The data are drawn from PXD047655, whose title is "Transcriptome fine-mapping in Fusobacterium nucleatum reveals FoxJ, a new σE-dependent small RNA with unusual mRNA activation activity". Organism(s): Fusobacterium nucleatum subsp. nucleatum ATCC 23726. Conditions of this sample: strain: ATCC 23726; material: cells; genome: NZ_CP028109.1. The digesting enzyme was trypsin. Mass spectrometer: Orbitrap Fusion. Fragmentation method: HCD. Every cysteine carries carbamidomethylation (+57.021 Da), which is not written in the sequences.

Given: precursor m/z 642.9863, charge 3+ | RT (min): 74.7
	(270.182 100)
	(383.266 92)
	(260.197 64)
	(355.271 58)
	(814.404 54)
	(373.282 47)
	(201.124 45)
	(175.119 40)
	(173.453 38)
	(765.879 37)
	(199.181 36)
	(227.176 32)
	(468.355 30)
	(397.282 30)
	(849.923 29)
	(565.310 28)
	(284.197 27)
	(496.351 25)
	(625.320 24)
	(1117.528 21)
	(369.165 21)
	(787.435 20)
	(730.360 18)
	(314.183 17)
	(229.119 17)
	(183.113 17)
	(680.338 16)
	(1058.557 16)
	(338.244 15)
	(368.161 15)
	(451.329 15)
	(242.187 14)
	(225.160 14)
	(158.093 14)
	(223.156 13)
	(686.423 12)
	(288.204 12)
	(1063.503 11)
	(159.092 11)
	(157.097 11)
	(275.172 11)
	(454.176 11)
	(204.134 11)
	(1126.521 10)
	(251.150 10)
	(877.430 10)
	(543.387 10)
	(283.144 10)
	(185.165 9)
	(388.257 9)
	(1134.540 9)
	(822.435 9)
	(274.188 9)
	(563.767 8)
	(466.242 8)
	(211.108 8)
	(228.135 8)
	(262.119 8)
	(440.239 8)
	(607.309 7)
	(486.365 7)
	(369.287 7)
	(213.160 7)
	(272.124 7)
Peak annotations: {"y1-NH3": 158.093, "imm. W": 159.092, "y1": 175.119, "a2": 201.124, "b2-H2O": 211.108, "b2": 229.119, "internal WRP": 440.239, "y3": 466.242, "y4": 565.310, "y5": 680.338, "y12++": 730.360, "y13++": 765.879, "y14++": 814.404, "y15++": 849.923, "y10": 1117.528}
Top candidate: EVAPAWRPN(-nh3)GSVDVQYR 0.70 / anything else 0.30
Neutral mass: 1925.937 Da